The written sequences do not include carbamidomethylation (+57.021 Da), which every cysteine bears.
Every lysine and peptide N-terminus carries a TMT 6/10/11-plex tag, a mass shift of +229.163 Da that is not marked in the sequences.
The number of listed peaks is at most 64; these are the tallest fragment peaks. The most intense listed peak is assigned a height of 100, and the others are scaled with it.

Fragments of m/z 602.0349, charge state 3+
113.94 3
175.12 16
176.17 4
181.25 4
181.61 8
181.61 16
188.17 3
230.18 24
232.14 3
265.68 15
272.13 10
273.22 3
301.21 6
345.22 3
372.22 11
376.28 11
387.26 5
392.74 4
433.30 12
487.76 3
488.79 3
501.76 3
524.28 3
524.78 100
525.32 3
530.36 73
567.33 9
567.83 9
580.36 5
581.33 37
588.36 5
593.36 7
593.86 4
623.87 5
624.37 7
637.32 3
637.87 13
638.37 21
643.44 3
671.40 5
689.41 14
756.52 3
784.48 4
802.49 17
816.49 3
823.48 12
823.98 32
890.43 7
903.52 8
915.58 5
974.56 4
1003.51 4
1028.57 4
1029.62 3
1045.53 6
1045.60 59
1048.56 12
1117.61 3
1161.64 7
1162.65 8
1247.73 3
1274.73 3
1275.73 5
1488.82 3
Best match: KGECDLIPGK
ID confidence: fairly confident
Alternatives: n/a
Calculated mass: 1803.0533 Da; Matched intensity: 43%; Neutral mass: 1803.083 Da; Order not fixed by the main ion series: K1-E3, C4-D5
Marked peaks:
113.94 3 ?
175.12 16 ?
176.17 4 ?
181.25 4 ?
181.61 8 ?
181.61 16 ?
188.17 3 ?
230.18 24 ?
232.14 3 ?
265.68 15 y3(2+)
272.13 10 ?
273.22 3 ?
301.21 6 ?
345.22 3 ?
372.22 11 ?
376.28 11 y1
387.26 5 b3(2+)
392.74 4 ?
433.30 12 y2
487.76 3 ?
488.79 3 ?
501.76 3 ?
524.28 3 ?
524.78 100 b5(2+)
525.32 3 ?
530.36 73 y3
567.33 9 ?
567.83 9 ?
580.36 5 ?
581.33 37 b6(2+)
588.36 5 ?
593.36 7 ?
593.86 4 ?
623.87 5 ?
624.37 7 ?
637.32 3 ?
637.87 13 b7(2+)
638.37 21 ?
643.44 3 y4
671.40 5 ?
689.41 14 ?
756.52 3 y5
784.48 4 ?
802.49 17 ?
816.49 3 ?
823.48 12 ?
823.98 32 ?
890.43 7 ?
903.52 8 ?
915.58 5 ?
974.56 4 ?
1003.51 4 ?
1028.57 4 ?
1029.62 3 ?
1045.53 6 ?
1045.60 59 ?
1048.56 12 b5
1117.61 3 ?
1161.64 7 b6
1162.65 8 b6 isotope
1247.73 3 ?
1274.73 3 b7
1275.73 5 b7 isotope
1488.82 3 ?

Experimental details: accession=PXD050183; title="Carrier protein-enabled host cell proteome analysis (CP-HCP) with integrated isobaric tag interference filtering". This sample is of Escherichia coli origin. Sample conditions: strain: DH5-alpha; material: cell lysate digest; medium: LB broth. The peptides result from digestion with trypsin. Spectra were recorded on Orbitrap Fusion using HCD fragmentation.